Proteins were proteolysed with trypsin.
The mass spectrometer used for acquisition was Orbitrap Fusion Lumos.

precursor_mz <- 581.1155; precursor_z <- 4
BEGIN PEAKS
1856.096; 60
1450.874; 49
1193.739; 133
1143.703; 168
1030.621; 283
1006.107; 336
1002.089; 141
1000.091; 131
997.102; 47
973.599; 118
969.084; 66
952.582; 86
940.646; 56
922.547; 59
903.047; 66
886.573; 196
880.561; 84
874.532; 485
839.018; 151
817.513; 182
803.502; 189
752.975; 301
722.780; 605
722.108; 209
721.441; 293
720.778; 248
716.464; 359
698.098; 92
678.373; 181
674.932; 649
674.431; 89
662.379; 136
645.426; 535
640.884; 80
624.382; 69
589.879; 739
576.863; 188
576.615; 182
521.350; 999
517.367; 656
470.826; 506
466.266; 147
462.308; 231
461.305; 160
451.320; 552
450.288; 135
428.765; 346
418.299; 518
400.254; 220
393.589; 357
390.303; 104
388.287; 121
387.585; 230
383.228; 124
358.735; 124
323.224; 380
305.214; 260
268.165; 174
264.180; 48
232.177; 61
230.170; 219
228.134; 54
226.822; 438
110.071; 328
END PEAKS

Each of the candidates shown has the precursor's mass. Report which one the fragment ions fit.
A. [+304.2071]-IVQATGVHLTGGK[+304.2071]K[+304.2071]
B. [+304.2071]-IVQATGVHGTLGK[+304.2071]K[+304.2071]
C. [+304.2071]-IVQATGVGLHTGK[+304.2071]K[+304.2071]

Answer: C
b and y ions matched to peaks: 18 for A, 18 for B and 24 for C.

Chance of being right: 0.99
Annotated peaks: 451.320 = y1 +K[+304.2071]; 940.646 = y3 +GK[+304.2071]; 470.826 = y3++; 521.350 = y4++ +T; 589.879 = y5++ +H; 393.589 = y5+++; 674.932 = y7++ +GL; 450.288 = y7+++; 752.975 = y9++ +GV; 803.502 = y10++ +T; 839.018 = y11++ +A; 903.047 = y12++ +Q; 952.582 = y13++ +V; 418.299 = b1 +[+304.2071]-I; 517.367 = b2 +V; 645.426 = b3 +Q; 716.464 = b4 +A; 817.513 = b5 +T; 874.532 = b6 +G; 973.599 = b7 +V; 1030.621 = b8 +G; 1143.703 = b9 +L; 640.884 = b10++ +H; 624.382 = b13+++ +TGK[+304.2071]; 462.308 = y3-NH3++; 390.303 = a1; 576.615 = prec-H2O++++; 576.863 = prec-NH3++++; 228.134 = internal VQ; 110.071 = imm H; 305.214 = whole tag